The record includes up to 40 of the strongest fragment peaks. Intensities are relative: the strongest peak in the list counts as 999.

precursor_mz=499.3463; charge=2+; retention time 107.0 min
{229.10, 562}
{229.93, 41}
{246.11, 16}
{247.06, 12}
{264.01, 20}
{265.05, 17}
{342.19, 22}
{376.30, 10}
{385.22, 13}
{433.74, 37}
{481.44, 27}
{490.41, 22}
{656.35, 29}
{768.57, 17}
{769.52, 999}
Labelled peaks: y2 +PL (229.10), y3 +L (342.19), b4 (656.35), b5 +L (769.52), p-18^2 (490.41)
Plausible peptides: {"(+229.16)-LLSLLPL": "45%", "(+229.16)-IISIIPL": "15%"}
Mass alone cannot separate the I and L versions.
Neutral mass: 996.678 Da

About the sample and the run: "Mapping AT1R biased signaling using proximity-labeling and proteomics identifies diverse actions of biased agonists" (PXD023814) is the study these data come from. Sample species: Homo sapiens. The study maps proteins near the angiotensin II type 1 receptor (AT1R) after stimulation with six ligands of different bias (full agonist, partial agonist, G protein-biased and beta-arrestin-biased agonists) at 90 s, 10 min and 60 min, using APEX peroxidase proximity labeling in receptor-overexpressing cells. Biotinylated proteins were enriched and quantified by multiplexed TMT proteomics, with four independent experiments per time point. Sample conditions: material: cells (streptavidin-enriched proximity-labeled proteins); genotype: doxycycline-inducible AT1R-APEX overexpression; extract: biotin-streptavidin enrichment; method: TMT multiplexed labeling, Orbitrap. Proteolytic enzyme: trypsin. These are CID spectra. Low-resolution MS/MS; allow 0.5 m/z on fragment masses.